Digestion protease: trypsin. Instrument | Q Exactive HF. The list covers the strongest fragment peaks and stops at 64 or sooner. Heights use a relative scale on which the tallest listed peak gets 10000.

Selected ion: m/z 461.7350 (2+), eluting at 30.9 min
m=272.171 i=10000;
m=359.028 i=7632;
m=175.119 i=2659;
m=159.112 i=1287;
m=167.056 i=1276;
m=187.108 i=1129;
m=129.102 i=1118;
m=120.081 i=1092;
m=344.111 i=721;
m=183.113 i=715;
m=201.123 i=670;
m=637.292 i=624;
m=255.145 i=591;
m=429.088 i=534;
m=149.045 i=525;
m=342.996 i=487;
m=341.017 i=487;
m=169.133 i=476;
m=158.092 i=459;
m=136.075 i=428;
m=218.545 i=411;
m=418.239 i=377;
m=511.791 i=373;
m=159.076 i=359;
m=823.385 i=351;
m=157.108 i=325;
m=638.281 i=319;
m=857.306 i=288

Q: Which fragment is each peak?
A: 175.119 [y1 +R], 272.171 [y2 +P], 637.292 [y5 +SYD], 823.385 [y7 +SV], 187.108 [b2 +VS], 157.108 [y1-H2O], 158.092 [y1-NH3], 255.145 [y2-NH3], 159.112 [a2], 136.075 [imm Y]

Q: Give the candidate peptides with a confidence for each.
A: VSVSYDPR
Match confidence: 0.99

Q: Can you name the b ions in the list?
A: b2.

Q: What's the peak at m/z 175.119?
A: The signal at m/z 175.119 is annotated y1: the last residue (R), charge 1+.

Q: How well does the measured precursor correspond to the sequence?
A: -0.2 ppm, based on a calculated m/z of 461.7351.

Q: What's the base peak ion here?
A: m/z 272.171: y2, the last 2 residues (PR), charge 1+.